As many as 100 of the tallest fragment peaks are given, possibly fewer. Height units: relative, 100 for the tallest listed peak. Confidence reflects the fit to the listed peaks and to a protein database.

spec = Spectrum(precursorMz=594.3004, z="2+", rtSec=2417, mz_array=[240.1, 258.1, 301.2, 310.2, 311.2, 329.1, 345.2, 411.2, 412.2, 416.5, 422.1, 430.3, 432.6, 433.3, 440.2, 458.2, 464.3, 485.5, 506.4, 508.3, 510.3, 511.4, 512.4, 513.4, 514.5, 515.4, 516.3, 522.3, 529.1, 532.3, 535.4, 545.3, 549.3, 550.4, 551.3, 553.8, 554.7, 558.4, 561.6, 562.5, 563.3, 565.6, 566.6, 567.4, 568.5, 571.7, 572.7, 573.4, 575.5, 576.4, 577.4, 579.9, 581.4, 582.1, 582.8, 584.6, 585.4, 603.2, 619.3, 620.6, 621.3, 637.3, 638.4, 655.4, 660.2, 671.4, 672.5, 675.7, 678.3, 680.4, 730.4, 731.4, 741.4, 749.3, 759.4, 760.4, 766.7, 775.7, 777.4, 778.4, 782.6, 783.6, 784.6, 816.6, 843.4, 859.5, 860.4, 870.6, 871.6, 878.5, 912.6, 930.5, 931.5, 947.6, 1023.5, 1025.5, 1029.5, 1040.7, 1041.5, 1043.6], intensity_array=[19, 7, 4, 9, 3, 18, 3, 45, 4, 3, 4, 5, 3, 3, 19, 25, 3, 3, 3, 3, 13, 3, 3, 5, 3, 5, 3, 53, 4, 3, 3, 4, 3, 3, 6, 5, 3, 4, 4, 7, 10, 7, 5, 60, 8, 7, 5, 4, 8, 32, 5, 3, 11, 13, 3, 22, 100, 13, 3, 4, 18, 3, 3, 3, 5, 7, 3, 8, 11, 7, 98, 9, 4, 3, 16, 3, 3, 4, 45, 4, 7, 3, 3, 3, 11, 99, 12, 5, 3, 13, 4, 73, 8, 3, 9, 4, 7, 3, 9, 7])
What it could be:
  GSLAEYGVTYK (very strong, 99%)
Theoretical neutral mass: 1186.5870 Da
Intensity explained: 70%
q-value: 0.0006
Source protein: Cystathionine beta-lyase family protein involved in aluminum resistance (SAMN02745229_01078, A0A1M5WMY5)
Location: 140-150
Assigned peaks: 240.1 -> b3-H2O, 258.1 -> b3, 310.2 -> y2, 329.1 -> b4, 411.2 -> y3, 412.2 -> y3 isotope, 440.2 -> b5-H2O, 458.2 -> b5, 510.3 -> y4, 511.4 -> y4 isotope, 522.3 -> y9++, 549.3 -> y5-H2O, 567.4 -> y5, 568.5 -> y5 isotope, 585.4 -> p-H2O++, 603.2 -> b6-H2O, 621.3 -> b6, 678.3 -> b7, 730.4 -> y6, 731.4 -> y6 isotope, 759.4 -> b8-H2O, 760.4 -> b8-H2O isotope, 777.4 -> b8, 778.4 -> b8 isotope, 859.5 -> y7, 878.5 -> b9, 912.6 -> y8-H2O, 930.5 -> y8, 931.5 -> y8 isotope, 1023.5 -> b10-H2O, 1025.5 -> y9-H2O, 1041.5 -> b10, 1043.6 -> y9

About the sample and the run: Sample conditions: medium: YCFA medium. The proteins were cleaved with trypsin. Acquired with CID fragmentation. Fragment m/z values are accurate only to about 0.5.